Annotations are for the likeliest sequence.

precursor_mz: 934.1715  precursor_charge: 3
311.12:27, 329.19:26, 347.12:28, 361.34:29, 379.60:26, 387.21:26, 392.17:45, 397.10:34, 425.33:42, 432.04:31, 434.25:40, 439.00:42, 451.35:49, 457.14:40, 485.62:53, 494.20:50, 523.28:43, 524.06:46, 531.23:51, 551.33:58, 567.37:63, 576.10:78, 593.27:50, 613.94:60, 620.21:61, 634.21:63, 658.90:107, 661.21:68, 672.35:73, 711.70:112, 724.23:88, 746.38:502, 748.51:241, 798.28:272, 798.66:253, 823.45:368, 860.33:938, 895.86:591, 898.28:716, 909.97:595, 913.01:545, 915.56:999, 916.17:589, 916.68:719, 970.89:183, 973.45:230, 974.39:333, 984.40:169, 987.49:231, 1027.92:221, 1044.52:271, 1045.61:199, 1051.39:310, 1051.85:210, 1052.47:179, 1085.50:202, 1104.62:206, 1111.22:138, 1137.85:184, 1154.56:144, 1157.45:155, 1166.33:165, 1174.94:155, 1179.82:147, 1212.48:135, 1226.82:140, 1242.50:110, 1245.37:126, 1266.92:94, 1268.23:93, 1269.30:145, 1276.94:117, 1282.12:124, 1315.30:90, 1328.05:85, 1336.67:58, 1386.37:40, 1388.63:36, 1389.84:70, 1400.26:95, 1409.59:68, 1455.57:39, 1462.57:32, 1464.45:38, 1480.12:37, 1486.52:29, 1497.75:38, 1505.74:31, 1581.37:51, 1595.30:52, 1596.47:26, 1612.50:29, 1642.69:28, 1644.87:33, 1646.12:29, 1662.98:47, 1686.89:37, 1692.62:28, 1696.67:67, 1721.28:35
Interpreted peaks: 347.12: y_3, 434.25: y_4, 746.38: y_7, 860.33: y_8, 973.45: y_9, 1044.52: y_10, 672.35: b_6, 915.56: b_8, 1157.45: b_10, 1642.69: b_15, 970.89: b_18++, 1027.92: b_19++, 1276.94: b_24++, 329.19: y_3-H2O, 531.23: y_5-NH3, 898.28: b_8-NH3, 1045.61: y_10 isotope
Plausible peptides:
1) ELAETKENLESILTALALNPTNSVTK isolated at M+1 | 40%
2) ELAETKEN[+0.9840]LESILTALALNPTNSVTK | 10%
3) another sequence or form | 50%
Neutral mass: 2799.493 Da (M+1 peak)

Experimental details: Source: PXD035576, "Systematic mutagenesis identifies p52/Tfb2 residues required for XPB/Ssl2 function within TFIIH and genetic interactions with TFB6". In terms of species, the sample is from Saccharomyces cerevisiae. Sample details: material: Rad3-protein A immunoprecipitate (TFIIH) from whole-cell extract; medium: CSM minus leucine; extract: IgG pull-down, TEV elution, trypsin digest. Enzyme used for proteolysis: trypsin. Instrument used: Orbitrap Eclipse. Expect fragment mass errors of up to 0.5 m/z.